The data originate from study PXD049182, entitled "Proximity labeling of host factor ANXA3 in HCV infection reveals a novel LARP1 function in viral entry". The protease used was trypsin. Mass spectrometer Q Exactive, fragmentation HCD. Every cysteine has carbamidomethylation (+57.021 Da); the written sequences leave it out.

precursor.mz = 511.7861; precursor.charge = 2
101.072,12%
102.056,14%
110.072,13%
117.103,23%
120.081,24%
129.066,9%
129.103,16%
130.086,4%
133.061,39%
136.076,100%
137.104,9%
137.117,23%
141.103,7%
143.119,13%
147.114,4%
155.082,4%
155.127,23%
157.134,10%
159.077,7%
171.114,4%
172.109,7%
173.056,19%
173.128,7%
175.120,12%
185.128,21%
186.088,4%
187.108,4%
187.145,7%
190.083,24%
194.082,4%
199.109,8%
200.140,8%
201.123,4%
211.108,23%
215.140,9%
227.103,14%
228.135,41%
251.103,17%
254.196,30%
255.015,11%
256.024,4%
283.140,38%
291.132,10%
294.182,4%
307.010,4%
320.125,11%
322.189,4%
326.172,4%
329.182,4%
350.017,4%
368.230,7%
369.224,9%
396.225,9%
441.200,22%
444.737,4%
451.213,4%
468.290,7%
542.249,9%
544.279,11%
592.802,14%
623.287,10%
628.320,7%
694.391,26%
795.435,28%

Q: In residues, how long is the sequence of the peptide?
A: A total of 9 residues.

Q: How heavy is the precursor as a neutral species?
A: 1021.558 Da [(m/z − 1.00728) × 2].

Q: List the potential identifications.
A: VQTPEVDVK(+8.01)
Assignment confidence: 0.99
Close rivals: nothing close

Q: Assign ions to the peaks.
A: 155.127 [y1], 254.196 [y2], 369.224 [y3], 468.290 [y4], 694.391 [y6], 795.435 [y7], 228.135 [b2], 329.182 [b3], 137.117 [y1-H2O], 211.108 [b2-NH3], 200.140 [a2], 326.172 [PEV internal], 441.200 [PEVD internal], 101.072 [Imm-Q], 102.056 [Imm-E]

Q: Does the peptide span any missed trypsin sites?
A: Zero.

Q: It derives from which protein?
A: Neuroblast differentiation-associated protein AHNAK (AHNAK, Q09666, Homo sapiens), residues 3364 to 3372.

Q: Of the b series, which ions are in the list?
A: b2 and b3.